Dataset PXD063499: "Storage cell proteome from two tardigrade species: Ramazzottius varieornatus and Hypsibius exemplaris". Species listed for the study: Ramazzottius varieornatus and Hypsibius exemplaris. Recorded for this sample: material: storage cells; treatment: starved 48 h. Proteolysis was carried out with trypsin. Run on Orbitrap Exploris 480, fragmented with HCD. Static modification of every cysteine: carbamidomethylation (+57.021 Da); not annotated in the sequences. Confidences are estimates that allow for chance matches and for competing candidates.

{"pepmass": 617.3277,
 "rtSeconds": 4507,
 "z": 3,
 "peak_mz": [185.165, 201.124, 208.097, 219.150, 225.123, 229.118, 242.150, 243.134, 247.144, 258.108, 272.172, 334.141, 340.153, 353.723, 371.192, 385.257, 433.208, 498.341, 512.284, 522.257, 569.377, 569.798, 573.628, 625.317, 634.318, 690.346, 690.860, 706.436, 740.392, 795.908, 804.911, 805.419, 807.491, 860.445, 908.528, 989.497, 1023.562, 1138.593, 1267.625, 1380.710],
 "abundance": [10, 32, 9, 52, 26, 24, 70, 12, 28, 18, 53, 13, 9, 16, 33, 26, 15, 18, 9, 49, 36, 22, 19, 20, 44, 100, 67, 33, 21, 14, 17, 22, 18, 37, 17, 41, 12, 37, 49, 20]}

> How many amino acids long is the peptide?
Residues: 16.

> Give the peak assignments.
242.15 → b2+
690.86 → y12++
272.17 → y2+
1267.63 → y11+
634.32 → y11++
1138.59 → y10+
860.45 → y15-NH3++
569.38 → y5+
371.19 → b3+
706.44 → y6+
201.12 → internal EV-CO
385.26 → y3+
225.12 → b2-NH3+
229.12 → internal EV
569.80 → y10++
805.42 → y14++ iso1
740.39 → y13++
1380.71 → y12+
625.32 → y11-H2O++
258.11 → internal QE
498.34 → y4+
807.49 → y7+
804.91 → y14++
908.53 → y8+
353.72 → y6++
795.91 → y14-H2O++
1023.56 → y9+
243.13 → internal LE
512.28 → y9++

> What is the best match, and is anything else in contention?
IQEVLEDDTTHALLPR, probability 99%

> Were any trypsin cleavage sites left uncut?
No missed cleavages.

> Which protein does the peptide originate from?
Amino acid transporter (RvY_03517-1, A0A1D1US42, Ramazzottius varieornatus), residues 538 to 553.

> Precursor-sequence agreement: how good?
The error is +1.7 ppm relative to the theoretical m/z of 617.3267.

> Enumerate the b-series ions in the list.
b2 and b3.